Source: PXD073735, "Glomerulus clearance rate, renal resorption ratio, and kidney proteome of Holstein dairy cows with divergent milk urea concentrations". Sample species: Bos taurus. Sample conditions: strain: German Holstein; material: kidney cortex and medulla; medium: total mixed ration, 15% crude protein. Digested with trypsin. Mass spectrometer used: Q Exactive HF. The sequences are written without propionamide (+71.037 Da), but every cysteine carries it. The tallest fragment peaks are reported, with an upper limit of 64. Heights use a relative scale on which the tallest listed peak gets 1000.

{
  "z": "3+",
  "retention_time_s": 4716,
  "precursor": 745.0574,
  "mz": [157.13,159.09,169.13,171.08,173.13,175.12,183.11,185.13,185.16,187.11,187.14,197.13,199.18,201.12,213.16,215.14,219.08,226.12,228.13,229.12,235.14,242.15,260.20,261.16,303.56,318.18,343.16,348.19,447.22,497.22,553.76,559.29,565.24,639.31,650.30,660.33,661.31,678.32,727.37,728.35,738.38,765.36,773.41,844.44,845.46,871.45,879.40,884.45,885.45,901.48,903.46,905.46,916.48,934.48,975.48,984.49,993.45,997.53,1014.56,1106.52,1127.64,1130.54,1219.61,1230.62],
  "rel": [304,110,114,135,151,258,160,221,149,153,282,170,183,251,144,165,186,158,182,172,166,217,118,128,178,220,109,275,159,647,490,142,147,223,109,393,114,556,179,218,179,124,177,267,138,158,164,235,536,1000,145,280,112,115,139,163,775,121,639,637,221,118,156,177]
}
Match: [Formyl]-GHLDNISNNLLIGAINVENGK, 0.65; alternatively other, 0.35
What each peak is: y3 = 318.18, y4 = 447.22, y6 = 660.33, y7 = 773.41, y8 = 844.44, y9 = 901.48, y10 = 1014.56, y11 = 1127.64, b5 = 565.24, b6 = 678.32, b7 = 765.36, b8 = 879.40, b9 = 993.45, b9^2 = 497.22, b10 = 1106.52, b10^2 = 553.76, b11 = 1219.61, y2-17 = 187.11, y9-17 = 884.45, y10-17 = 997.53, b17-17^2 = 885.45, int(AI-28) = 157.13, int(IS-28) = 173.13, int(IS-18) = 183.11, int(AI) = 185.13, int(IS) = 201.12, int(NI) = 228.13, int(LD) = 229.12, int(IGA) = 242.15, int(LDN) = 343.16